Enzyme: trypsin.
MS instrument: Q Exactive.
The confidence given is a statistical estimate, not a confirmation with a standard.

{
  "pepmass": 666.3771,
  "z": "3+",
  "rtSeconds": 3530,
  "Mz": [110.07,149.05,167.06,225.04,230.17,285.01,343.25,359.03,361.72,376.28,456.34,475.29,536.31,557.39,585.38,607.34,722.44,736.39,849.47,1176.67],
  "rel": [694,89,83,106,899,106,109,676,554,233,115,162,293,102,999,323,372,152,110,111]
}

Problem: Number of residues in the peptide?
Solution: Residue count: 13.

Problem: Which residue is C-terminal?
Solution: Lysine (K)

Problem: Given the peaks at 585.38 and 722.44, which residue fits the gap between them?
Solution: Peak-to-peak difference 137.06; matches histidine (H), residue mass 137.06.

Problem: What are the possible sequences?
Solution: [TMT6plex]-IIEHLNQALEAC[Carbamidomethyl]K[TMT6plex] - 99%

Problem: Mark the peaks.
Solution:
mz,ion
110.07,immonium H
230.17,cleaved tag
343.25,b1
361.72,b4(2+)
376.28,y1
456.34,b2
475.29,b6(2+)
536.31,y2
557.39,a3
585.38,b3
607.34,y3
722.44,b4
736.39,y4
849.47,y5

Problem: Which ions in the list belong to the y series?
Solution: y1, y2, y3, y4 and y5.

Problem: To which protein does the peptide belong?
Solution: 1-phosphatidylinositol phosphodiesterase (LOC100000275, A0A8M9NZW1), residues 206 to 218.

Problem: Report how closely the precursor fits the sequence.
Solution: The calculated m/z comes out at 666.3800, for an error of -4.3 ppm.

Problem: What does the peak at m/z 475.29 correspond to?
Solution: The identity of the m/z 475.29 peak is b6(2+): the first 6 residues (IIEHLN), charge 2+.